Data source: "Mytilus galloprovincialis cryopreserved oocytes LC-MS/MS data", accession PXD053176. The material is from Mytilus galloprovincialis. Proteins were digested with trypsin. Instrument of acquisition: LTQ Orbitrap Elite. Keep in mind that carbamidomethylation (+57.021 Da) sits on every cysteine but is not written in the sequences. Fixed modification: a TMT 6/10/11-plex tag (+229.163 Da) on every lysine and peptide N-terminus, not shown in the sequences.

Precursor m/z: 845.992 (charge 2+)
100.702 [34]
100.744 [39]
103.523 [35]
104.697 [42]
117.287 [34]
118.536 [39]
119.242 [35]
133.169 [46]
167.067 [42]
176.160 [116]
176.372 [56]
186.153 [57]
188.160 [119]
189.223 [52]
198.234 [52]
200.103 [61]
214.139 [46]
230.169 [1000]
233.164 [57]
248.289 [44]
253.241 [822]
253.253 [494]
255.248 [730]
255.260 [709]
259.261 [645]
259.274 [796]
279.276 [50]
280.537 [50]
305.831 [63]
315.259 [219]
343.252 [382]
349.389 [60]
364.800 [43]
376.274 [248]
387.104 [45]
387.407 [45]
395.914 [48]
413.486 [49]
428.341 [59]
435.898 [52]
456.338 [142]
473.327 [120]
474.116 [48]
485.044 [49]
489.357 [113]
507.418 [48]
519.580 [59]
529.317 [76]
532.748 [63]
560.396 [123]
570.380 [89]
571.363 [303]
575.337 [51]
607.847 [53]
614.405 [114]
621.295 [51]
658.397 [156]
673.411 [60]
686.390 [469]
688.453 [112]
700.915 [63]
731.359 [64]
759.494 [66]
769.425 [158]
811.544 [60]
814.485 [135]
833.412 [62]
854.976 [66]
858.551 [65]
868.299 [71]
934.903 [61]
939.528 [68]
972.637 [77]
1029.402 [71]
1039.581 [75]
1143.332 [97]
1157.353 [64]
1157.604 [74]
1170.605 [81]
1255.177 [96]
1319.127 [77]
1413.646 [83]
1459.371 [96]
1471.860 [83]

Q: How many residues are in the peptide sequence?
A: Peptide length = 11 residues.

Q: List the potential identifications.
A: LIDDM[Oxidation]VAQALK
Est. probability: 99%

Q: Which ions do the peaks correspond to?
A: 376.274 = y1; 489.357 = y2; 560.396 = y3; 688.453 = y4; 759.494 = y5; 858.551 = y6; 343.252 = b1; 456.338 = b2; 571.363 = b3; 686.390 = b4; 833.412 = b5; 769.425 = b5-CH4SO; 939.528 = b7-CH4SO; 315.259 = a1; 428.341 = a2; 658.397 = a4; 230.169 = cleaved tag